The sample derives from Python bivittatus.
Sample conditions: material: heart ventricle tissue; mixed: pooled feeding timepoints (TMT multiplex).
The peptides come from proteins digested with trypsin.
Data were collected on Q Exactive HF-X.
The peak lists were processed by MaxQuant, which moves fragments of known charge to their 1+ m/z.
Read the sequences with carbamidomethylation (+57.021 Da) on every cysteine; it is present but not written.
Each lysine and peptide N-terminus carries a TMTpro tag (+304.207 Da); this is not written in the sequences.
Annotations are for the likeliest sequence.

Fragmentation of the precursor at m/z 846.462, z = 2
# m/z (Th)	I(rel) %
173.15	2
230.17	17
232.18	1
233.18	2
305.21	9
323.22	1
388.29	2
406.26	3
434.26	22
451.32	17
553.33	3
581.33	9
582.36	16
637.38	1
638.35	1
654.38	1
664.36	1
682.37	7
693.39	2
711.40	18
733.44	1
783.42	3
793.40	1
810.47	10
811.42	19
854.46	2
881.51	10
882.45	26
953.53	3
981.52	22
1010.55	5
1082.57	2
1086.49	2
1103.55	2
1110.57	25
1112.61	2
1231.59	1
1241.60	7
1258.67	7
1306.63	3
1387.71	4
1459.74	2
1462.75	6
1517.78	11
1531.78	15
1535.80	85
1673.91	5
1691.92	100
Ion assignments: 451.32: y1; 582.36: y2; 711.40: y3; 810.47: y4; 881.51: y5; 1010.55: y6; 1258.67: y8; 434.26: b1; 581.33: b2; 682.37: b3; 811.42: b4; 882.45: b5; 981.52: b6; 1110.57: b7; 1241.60: b8; 693.39: y3-H2O; 664.36: b3-H2O; 793.40: b4-H2O; 406.26: a1; 553.33: a2; 654.38: a3; 783.42: a4; 854.46: a5; 953.53: a6; 1082.57: a7; 1691.92: p; 305.21: cleaved tag
What it could be:
#1 EFTEAVEMK - 99%
Calculated mass: 1690.9097 Da | Matched intensity: 68% | Taxon: Python bivittatus | Measured neutral mass: 1690.909 Da | Stretches of unproven order: none